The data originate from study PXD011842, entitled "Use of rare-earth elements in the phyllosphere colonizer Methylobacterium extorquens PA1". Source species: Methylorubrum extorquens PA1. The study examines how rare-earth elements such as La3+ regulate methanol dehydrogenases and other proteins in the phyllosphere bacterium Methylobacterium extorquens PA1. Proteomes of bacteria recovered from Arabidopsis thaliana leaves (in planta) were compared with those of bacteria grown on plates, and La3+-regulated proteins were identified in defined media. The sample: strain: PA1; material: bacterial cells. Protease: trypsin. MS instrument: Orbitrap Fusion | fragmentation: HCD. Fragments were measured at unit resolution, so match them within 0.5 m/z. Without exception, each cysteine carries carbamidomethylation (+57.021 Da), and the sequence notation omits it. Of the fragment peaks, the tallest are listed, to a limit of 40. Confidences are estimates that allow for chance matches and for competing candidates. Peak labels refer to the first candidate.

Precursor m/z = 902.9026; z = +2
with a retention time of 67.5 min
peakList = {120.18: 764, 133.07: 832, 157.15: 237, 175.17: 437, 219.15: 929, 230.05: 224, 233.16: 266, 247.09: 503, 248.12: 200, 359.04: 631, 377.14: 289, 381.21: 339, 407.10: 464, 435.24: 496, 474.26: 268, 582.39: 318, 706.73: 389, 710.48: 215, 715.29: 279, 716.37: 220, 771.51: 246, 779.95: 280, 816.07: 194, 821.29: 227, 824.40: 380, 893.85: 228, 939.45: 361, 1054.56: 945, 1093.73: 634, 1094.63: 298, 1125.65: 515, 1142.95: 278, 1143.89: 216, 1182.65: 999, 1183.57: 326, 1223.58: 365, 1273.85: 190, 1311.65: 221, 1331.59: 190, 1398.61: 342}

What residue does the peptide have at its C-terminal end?
R (arginine).

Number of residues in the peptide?
A total of 15 residues.

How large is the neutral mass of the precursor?
Taking the proton mass 1.00728 off the m/z and then multiplying by 2 gives 1803.791 Da.

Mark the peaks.
mz,ion
175.17,y1 +R
435.24,y3 +FL
582.39,y4 +F
710.48,y5 +Q
824.40,y6 +N
939.45,y7 +D
1054.56,y8 +D
1125.65,y9 +A
1182.65,y10 +G
1311.65,y11 +E
1398.61,y12 +S
779.95,y13++ +C
247.09,b2 +FV
407.10,b3 +C
1223.58,b11
157.15,y1-H2O
219.15,a2
893.85,p-H2O++
1183.57,y10 isotope

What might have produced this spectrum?
* FVCSEGADDNQFFLR, probability 99%

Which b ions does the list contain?
b2, b3 and b11.

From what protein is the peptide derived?
TonB-dependent receptor (BK022_10100, A0A1S1P1B2), residues 347 to 361 (not unique: other genes encoding it, 2).